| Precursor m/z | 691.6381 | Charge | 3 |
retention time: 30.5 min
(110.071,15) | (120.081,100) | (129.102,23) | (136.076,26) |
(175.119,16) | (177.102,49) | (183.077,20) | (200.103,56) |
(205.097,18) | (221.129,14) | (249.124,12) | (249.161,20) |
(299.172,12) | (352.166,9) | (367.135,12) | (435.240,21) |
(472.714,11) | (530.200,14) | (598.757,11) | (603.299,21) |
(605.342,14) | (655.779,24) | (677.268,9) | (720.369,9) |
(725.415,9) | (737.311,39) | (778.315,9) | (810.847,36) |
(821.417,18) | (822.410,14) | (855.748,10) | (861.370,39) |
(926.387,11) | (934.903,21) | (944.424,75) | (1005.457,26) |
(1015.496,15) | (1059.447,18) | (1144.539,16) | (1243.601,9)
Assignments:
175.119,y1 +R
603.299,y4 +YQH
944.424,y7 +PED
472.714,y7^2
1059.447,y8 +D
598.757,y9^2 +H
655.779,y11^2 +GG
737.311,y12^2 +Y
810.847,y13^2 +F
861.370,y14^2 +T
934.903,y15^2 +F
205.097,b2 +GF
352.166,b3 +F
926.387,y15-NH3^2
177.102,a2
221.129,int(FT-CO)
249.124,int(FT)
367.135,int(GGHD)
110.071,H immonium
120.081,F immonium
136.076,Y immonium
Proposed peptide: GFFTFYGGHDPEDYQHR (99%)
Modifications: none
Chemical formula: C96H121N25O28
Explained intensity: 64%
Bonds covered: 10 of 16
Observed mass: 2071.892 Da

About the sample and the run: The study covers Cellulophaga lytica and Pseudosulfitobacter pseudonitzschiae. The peptides result from digestion with trypsin. The peptide ions were fragmented by HCD; the mass spectrometer was Orbitrap Exploris 480.